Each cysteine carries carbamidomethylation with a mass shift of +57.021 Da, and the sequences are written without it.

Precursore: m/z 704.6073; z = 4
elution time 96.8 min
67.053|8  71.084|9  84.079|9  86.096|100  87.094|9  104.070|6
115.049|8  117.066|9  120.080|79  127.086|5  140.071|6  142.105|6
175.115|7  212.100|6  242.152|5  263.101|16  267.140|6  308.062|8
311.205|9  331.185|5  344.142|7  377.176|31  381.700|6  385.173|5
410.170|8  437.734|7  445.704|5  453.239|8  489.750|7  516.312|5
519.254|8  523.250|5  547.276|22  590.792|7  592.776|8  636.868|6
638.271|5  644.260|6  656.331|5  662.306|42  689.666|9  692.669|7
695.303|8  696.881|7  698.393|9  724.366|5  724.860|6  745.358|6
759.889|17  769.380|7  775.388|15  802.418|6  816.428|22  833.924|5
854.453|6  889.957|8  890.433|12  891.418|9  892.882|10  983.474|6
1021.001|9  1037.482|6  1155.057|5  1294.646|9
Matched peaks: 86.096 = immonium L/I; 120.080 = immonium F; 175.115 = y1; 212.100 = b2; 263.101 = FD internal; 344.142 = DID internal; 377.176 = y3; 410.170 = FFD internal; 445.704 = y8++; 453.239 = b4; 519.254 = y9++; 523.250 = LFFD internal; 547.276 = y5; 590.792 = b10++; 592.776 = y10++; 662.306 = y6; 724.366 = b13++; 745.358 = b6; 759.889 = b14++; 775.388 = y7; 816.428 = b15++; 889.957 = b16++; 890.433 = y8; 1021.001 = b18++; 1037.482 = y9; 1155.057 = b21-NH3++
Shortlist:
1. NPIQEYQVAHIPGALFFDIDGISDR (confident, 99%)
PTMs: none
Elemental formula: C128H191N33O39
Precursor error: +0.9 ppm
Matched intensity: 64%
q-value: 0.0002
Neutral mass: 2814.400 Da
Residues the ladder does not order: N1-P2, I3-Q4, E5-Y6, Q7-H10, I11-G13, G21-I22, S23-D24

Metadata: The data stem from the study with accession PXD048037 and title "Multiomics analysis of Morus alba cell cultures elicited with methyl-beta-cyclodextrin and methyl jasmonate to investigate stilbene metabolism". Biological source: Morus alba. Sample details: material: suspension culture cells; extract: total protein, phenol extraction, tryptic digest. Digested with trypsin. Instrument used: 6550 iFunnel Q-TOF LC/MS. Fragmentation used: CID.